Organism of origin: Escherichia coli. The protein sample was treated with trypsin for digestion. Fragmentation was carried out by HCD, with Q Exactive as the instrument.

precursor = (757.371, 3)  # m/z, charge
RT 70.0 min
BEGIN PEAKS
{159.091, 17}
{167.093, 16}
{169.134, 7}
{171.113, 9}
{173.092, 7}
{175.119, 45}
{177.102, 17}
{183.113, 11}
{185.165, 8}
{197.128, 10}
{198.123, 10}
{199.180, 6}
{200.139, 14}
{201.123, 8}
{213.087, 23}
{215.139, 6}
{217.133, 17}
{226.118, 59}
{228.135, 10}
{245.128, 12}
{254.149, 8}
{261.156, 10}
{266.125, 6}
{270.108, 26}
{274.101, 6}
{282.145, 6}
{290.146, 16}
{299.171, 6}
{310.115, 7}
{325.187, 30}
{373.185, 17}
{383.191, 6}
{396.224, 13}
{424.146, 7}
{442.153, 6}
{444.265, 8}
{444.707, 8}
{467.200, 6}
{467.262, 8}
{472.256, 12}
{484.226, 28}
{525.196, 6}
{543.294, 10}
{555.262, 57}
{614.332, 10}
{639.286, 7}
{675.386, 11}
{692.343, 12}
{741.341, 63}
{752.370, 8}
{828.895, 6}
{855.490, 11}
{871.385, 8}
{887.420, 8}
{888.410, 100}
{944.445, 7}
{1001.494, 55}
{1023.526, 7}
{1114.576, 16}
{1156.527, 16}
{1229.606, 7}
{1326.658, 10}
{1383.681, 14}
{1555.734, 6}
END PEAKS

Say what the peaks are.
175.119 = y1 +R; 290.146 = y2 +D; 484.226 = y3 +H[Carbamidomethyl]; 555.262 = y4 +A; 741.341 = y5 +W; 888.410 = y6 +F; 444.707 = y6++; 1001.494 = y7 +I; 1114.576 = y8 +I; 1229.606 = y9 +D; 1326.658 = y10 +P; 1383.681 = y11 +G; 692.343 = y11++; 1555.734 = y13 +GD; 828.895 = y14++ +T; 245.128 = b2 +FP; 373.185 = b3 +Q; 472.256 = b4 +V; 543.294 = b5 +A; 614.332 = b6 +A; 887.420 = b9 +TGD; 944.445 = b10 +G; 1156.527 = b12 +PD; 467.200 = y3-NH3; 871.385 = y6-NH3; 217.133 = a2; 171.113 = int. VA; 173.092 = int. AT; 198.123 = int. PQ-CO; 200.139 = int. QV-CO; 213.087 = int. PD; 226.118 = int. PQ; 228.135 = int. QV; 266.125 = int. AH[Carbamidomethyl]; 270.108 = int. DGP; 274.101 = int. TGD; 299.171 = int. QVA; 310.115 = int. H[Carbamidomethyl]D; 325.187 = int. PQV; 383.191 = int. GPDI; 396.224 = int. PQVA; 467.262 = int. PQVAA; 159.091 = imm(W)

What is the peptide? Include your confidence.
FPQVAATGDGPDIIFWAH[Carbamidomethyl]DR (90%)

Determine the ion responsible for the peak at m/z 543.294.
m/z 543.294 corresponds to b5, i.e. the first 5 residues (FPQVA), charge 1+.

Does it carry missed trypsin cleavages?
None present.

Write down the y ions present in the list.
y1, y2, y3, y4, y5, y6, y7, y8, y9, y10, y11, y13 and y14.